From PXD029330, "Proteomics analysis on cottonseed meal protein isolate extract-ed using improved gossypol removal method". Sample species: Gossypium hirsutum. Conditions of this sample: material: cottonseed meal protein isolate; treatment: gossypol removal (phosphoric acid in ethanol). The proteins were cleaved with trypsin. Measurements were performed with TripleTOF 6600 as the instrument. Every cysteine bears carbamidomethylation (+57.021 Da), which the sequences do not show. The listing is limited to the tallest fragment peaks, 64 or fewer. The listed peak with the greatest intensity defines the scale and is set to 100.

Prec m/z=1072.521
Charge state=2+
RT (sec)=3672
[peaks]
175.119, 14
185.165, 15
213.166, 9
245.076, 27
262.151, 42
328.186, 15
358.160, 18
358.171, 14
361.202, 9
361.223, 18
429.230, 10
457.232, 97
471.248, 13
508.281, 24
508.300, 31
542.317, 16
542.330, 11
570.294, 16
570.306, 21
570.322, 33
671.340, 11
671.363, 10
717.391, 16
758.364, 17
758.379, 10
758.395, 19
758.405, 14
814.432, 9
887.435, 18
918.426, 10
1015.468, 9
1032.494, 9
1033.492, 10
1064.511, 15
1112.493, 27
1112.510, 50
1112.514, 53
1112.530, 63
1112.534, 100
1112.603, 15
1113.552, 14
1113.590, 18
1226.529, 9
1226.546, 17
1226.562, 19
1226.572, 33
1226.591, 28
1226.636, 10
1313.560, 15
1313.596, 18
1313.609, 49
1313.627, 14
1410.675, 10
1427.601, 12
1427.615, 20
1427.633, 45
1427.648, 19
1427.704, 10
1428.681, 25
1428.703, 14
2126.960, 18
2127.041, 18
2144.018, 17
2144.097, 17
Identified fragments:
y1+ 175.119
y2+ 262.151
y3+ 361.223
y4+ 508.281
y5+ 671.340
y6+ 758.379
y7+ 887.435
y8+ 1015.468
y9+ 1112.534
y10+ 1226.572
y11+ 1313.609
y12+ 1427.648
b3+ 328.186
b4+ 457.232
b5+ 570.306
b6+ 717.391
b9+ 1032.494
b10-NH3+ 1112.530
a2+ 185.165
a4+ 429.230
a5+ 542.317
precursor+ 2144.018
internal DE 245.076
internal DEI 358.160
b9+ M+1 1033.492
Possible peptides:
- LVDEIFNSNPQESYFVSR 99%
Modifications: none; Chemical formula: C96H142N24O32; Calculated mass: 2143.0222 Da; Cleavages seen: 15 of 17; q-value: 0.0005; Protein: Vicilin GC72-A (LOC107929052, A0A1U8LMX7); Taxon: Gossypium hirsutum; Measured neutral mass: 2143.027 Da; Residues the ladder does not order: L1-D3